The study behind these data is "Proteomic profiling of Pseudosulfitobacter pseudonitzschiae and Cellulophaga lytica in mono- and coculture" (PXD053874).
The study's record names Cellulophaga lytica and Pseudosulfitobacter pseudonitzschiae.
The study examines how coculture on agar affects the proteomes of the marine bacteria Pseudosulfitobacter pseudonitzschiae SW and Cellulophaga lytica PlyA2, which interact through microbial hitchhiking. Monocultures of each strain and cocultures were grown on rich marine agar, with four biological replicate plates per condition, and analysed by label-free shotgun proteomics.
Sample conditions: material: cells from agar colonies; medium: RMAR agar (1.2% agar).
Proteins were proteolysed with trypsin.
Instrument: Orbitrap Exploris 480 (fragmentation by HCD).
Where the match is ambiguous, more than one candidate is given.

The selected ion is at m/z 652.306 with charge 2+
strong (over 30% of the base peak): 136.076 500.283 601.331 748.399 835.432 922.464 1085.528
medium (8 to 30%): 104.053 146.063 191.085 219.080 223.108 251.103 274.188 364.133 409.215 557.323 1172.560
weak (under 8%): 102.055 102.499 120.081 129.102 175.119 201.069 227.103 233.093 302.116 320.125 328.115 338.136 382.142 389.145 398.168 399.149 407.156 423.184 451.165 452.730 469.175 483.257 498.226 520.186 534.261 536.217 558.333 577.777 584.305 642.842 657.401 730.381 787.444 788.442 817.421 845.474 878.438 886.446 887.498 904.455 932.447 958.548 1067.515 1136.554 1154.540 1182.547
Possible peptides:
- MSYSSFTPEVR - 0.99
PTMs: none | Elemental formula: C57H86N14O19S | Monoisotopic mass: 1302.5914 Da | Bond coverage: 9 of 10
Peak identities: [(102.055, "imm. E"), (104.053, "imm. M"), (120.081, "imm. F"), (136.076, "imm. Y"), (175.119, "y1"), (191.085, "a2"), (201.069, "b2-18"), (219.080, "b2"), (223.108, "internal SY-28"), (227.103, "internal PE"), (233.093, "internal SY-18"), (251.103, "internal SY"), (274.188, "y2"), (320.125, "internal SYS-18"), (338.136, "internal SYS"), (364.133, "b3-18"), (382.142, "b3"), (409.215, "y7-18(2+)"), (451.165, "b4-18"), (452.730, "y8-18(2+)"), (469.175, "b4"), (483.257, "y4-17"), (500.283, "y4"), (534.261, "y9-18(2+)"), (577.777, "y10-18(2+)"), (584.305, "y5-17"), (601.331, "y5"), (748.399, "y6"), (817.421, "y7-18"), (835.432, "y7"), (904.455, "y8-18"), (922.464, "y8"), (1067.515, "y9-18"), (1085.528, "y9"), (1154.540, "y10-18"), (1172.560, "y10")]